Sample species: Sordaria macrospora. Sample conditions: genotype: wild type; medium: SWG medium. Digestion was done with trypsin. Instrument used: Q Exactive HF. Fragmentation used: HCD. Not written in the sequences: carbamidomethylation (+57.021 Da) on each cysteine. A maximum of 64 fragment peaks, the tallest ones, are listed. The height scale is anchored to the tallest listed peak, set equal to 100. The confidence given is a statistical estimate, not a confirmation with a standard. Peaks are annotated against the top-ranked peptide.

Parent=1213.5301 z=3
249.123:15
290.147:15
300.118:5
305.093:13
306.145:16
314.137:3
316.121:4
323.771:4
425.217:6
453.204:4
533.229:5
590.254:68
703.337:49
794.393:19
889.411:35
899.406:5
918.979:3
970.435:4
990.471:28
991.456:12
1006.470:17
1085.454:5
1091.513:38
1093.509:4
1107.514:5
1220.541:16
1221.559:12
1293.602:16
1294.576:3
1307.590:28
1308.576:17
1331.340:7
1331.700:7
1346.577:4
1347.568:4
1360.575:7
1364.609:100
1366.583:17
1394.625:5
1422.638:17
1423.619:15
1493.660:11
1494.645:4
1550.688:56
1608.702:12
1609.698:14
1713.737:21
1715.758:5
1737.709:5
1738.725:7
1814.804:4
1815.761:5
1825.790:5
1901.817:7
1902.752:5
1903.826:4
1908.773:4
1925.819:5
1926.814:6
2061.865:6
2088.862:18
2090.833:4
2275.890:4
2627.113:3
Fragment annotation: 290.147 = y2 +DR; 533.229 = y4 +NE; 590.254 = y5 +G; 703.337 = y6 +L; 889.411 = y7 +W; 990.471 = y8 +T; 1091.513 = y9 +T; 1220.541 = y10 +E; 1307.590 = y11 +S; 1364.609 = y12 +G; 1550.688 = y13 +W; 1713.737 = y14 +Y; 1814.804 = y15 +T; 1901.817 = y16 +S; 249.123 = b2 +TF; 306.145 = b3 +G; 453.204 = b4 +F; 794.393 = b8; 1006.470 = b10 +PD; 1107.514 = b11 +T; 1293.602 = b12 +W; 1422.638 = b13 +E; 1493.660 = b14 +A; 1608.702 = b15 +D; 1925.819 = b18 +EST; 2088.862 = b19 +Y; 1346.577 = y12-H2O; 1347.568 = y12-NH3; 899.406 = y15-NH3^2+; 1908.773 = b18-NH3; 1366.583 = b25-H2O^2+; 425.217 = a4; 1609.698 = b15 iso1; 1926.814 = b18 iso1
Assignment: TFGFAGGRPDTWEADESTYWGSETTWLGNEDR - secure
Modified residues: none; Monoisotopic mass: 3637.5658 Da; Matched intensity: 78%; Cleavages seen: 24 of 31; From protein: Catalase-peroxidase (katG, A0A8S8ZXI8); Protein's organism: Sordaria macrospora; Order not shown by the fragments: T1-F2, A5-R8, P9-D10, N29-E30, D31-R32